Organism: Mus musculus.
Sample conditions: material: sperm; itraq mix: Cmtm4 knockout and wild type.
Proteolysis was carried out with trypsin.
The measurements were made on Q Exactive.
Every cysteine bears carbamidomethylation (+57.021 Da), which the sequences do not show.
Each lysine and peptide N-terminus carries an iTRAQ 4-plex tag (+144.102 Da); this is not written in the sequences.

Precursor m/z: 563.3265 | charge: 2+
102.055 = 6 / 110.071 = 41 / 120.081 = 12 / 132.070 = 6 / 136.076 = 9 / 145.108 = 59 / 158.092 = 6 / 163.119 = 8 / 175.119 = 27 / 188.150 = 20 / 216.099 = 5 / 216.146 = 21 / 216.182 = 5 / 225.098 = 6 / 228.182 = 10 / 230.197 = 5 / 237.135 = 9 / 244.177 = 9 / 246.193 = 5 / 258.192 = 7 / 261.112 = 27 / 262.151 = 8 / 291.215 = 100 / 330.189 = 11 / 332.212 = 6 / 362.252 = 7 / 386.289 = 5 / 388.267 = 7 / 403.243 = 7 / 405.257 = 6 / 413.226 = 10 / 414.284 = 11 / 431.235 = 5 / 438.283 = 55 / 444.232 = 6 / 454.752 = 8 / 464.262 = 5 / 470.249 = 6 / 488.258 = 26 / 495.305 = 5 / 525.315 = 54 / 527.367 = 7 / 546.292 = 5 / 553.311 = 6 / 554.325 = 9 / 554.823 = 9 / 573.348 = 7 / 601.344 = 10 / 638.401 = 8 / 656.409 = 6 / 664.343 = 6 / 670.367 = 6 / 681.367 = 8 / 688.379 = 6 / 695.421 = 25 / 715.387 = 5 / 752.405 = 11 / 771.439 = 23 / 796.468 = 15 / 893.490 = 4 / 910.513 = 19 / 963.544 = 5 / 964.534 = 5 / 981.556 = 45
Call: ANTGISFK (99%)
Mods: only the fixed ones | Formula: C45[13C]6H84N12[15N]2O14 | Precursor mass error: -4.3 ppm | Explained intensity: 57% | Cleavages seen: 7 of 7 | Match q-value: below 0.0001 | Residues the ladder does not order: none
Peak labels:
102.055 = 6 "unassigned" / 110.071 = 41 "unassigned" / 120.081 = 12 "Imm-F" / 132.070 = 6 "unassigned" / 136.076 = 9 "unassigned" / 145.108 = 59 "whole tag" / 158.092 = 6 "unassigned" / 163.119 = 8 "unassigned" / 175.119 = 27 "unassigned" / 188.150 = 20 "a1" / 216.099 = 5 "int. NT" / 216.146 = 21 "b1" / 216.182 = 5 "unassigned" / 225.098 = 6 "unassigned" / 228.182 = 10 "unassigned" / 230.197 = 5 "unassigned" / 237.135 = 9 "unassigned" / 244.177 = 9 "unassigned" / 246.193 = 5 "unassigned" / 258.192 = 7 "unassigned" / 261.112 = 27 "unassigned" / 262.151 = 8 "unassigned" / 291.215 = 100 "y1" / 330.189 = 11 "b2" / 332.212 = 6 "unassigned" / 362.252 = 7 "unassigned" / 386.289 = 5 "unassigned" / 388.267 = 7 "unassigned" / 403.243 = 7 "a3" / 405.257 = 6 "unassigned" / 413.226 = 10 "b3-18" / 414.284 = 11 "unassigned" / 431.235 = 5 "b3" / 438.283 = 55 "y2" / 444.232 = 6 "unassigned" / 454.752 = 8 "unassigned" / 464.262 = 5 "unassigned" / 470.249 = 6 "b4-18" / 488.258 = 26 "b4" / 495.305 = 5 "unassigned" / 525.315 = 54 "y3" / 527.367 = 7 "unassigned" / 546.292 = 5 "unassigned" / 553.311 = 6 "unassigned" / 554.325 = 9 "precursor-18^2+" / 554.823 = 9 "precursor-18^2+ 13C" / 573.348 = 7 "a5" / 601.344 = 10 "b5" / 638.401 = 8 "y4" / 656.409 = 6 "unassigned" / 664.343 = 6 "unassigned" / 670.367 = 6 "b6-18" / 681.367 = 8 "unassigned" / 688.379 = 6 "b6" / 695.421 = 25 "y5" / 715.387 = 5 "unassigned" / 752.405 = 11 "unassigned" / 771.439 = 23 "unassigned" / 796.468 = 15 "y6" / 893.490 = 4 "y7-17" / 910.513 = 19 "y7" / 963.544 = 5 "unassigned" / 964.534 = 5 "unassigned" / 981.556 = 45 "unassigned"